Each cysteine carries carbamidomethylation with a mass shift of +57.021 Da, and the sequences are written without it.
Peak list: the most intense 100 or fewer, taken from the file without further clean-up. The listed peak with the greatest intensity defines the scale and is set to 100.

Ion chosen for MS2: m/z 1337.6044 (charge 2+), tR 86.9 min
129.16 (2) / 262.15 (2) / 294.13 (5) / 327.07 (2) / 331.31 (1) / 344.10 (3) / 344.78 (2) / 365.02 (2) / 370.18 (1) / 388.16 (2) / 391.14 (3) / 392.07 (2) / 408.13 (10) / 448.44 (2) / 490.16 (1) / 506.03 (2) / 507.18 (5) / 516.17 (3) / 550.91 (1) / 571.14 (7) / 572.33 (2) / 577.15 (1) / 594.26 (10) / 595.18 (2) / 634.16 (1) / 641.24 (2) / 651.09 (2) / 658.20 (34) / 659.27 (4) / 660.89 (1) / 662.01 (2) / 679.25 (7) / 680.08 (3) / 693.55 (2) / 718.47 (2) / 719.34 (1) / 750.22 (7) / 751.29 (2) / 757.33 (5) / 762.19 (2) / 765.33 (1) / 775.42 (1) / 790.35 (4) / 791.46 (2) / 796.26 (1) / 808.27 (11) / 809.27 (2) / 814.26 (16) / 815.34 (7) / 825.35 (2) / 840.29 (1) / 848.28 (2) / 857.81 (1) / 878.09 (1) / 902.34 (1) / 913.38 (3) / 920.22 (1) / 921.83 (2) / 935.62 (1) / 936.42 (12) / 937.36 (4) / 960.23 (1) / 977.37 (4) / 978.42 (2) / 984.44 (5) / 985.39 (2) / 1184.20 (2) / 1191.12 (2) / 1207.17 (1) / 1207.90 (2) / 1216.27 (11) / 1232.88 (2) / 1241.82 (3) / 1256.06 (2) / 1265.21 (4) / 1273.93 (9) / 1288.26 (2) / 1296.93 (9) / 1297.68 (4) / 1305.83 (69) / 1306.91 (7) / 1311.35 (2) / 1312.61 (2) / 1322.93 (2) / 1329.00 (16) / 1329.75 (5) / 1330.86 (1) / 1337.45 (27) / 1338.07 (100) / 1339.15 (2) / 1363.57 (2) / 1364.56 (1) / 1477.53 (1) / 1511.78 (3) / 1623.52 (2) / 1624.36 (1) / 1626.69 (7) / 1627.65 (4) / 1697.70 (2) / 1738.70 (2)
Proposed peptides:
1. KDSGQYEKDFLEADAYGVSYNM[+15.9949]K - confident
Formula: C117H172N28O42S | Monoisotopic mass: 2673.1905 Da | Mass error: +1.4 ppm | Bond coverage: 17 of 22 | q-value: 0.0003 | Residues whose order the peaks leave open: S3-G4, D9-L11, E12-A13, M22-K23
Assigned peaks: 294.13 [y2] | 370.18 [b4-H2O] | 388.16 [b4] | 391.14 [y3-NH3] | 408.13 [y3] | 516.17 [b5] | 571.14 [y4] | 572.33 [y4 iso1] | 641.24 [y5-NH3] | 658.20 [y5] | 659.27 [y5 iso1] | 679.25 [b6] | 680.08 [b6 iso1] | 757.33 [y6] | 790.35 [b7-H2O] | 791.46 [b7-H2O iso1] | 796.26 [y7-H2O] | 808.27 [b7] | 809.27 [b7 iso1] | 814.26 [y7] | 815.34 [y7 iso1] | 936.42 [b8] | 937.36 [b8 iso1] | 977.37 [y8] | 978.42 [y8 iso1] | 1216.27 [y21^2] | 1273.93 [y22^2] | 1363.57 [y12] | 1364.56 [y12 iso1] | 1511.78 [b13] | 1626.69 [b14] | 1627.65 [b14 iso1] | 1697.70 [b15] | 1738.70 [y15]

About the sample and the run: Cleaved with trypsin. Which fragmentation method? HCD. The fragment scans are low resolution (about ±0.5 m/z).